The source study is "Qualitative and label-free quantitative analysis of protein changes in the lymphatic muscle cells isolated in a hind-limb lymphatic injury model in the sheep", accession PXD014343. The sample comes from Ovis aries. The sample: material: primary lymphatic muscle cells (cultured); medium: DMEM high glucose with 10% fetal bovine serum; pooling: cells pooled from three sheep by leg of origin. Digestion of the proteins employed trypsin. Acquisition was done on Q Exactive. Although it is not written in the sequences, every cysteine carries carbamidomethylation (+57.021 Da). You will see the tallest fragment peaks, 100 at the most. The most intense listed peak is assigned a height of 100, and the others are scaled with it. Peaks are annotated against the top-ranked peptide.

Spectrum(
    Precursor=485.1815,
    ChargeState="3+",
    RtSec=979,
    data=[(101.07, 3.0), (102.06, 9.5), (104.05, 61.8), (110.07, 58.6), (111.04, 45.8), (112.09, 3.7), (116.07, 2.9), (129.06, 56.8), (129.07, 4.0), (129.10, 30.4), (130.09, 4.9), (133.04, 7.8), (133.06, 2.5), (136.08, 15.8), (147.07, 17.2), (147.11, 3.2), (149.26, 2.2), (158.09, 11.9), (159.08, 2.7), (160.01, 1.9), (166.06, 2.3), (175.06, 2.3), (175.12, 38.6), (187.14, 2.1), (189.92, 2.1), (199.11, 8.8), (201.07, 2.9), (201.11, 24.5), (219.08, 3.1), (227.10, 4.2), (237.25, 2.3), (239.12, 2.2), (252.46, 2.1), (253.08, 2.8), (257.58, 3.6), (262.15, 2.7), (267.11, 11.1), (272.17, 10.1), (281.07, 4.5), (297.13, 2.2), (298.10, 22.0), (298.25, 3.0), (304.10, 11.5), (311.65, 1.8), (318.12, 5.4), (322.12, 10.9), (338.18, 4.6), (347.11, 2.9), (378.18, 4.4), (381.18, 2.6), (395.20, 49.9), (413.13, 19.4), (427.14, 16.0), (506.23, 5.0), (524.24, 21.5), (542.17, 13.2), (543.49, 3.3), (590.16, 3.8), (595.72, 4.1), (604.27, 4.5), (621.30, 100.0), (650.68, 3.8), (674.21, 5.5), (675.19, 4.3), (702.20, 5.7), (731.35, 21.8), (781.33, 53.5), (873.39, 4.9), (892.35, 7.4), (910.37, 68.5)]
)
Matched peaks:
175.12: y1+
338.18: y2+
395.20: y3+
621.30: y5+
781.33: y6+
910.37: y7+
158.09: y1-NH3+
378.18: y3-NH3+
604.27: y5-NH3+
892.35: y7-H2O+
595.72: y9-NH3++
219.08: a2+
199.11: internal PE-CO
227.10: internal PE
239.12: internal HE-CO
267.11: internal HE
298.10: internal CH
413.13: internal DCH
427.14: internal CHE
542.17: internal DCHE
102.06: Imm-E
104.05: Imm-M
110.07: Imm-H
112.09: Imm-R-NH3
133.04: Imm-C(cam)
136.08: Imm-Y
Rank 1: MDCHECPEGYR (very strong, 99%)
PTMs: only the fixed ones
Calculated monoisotopic mass: 1452.5221 Da
Error: +0.4 ppm
Explained intensity: 63%
Bond coverage: 6 of 10
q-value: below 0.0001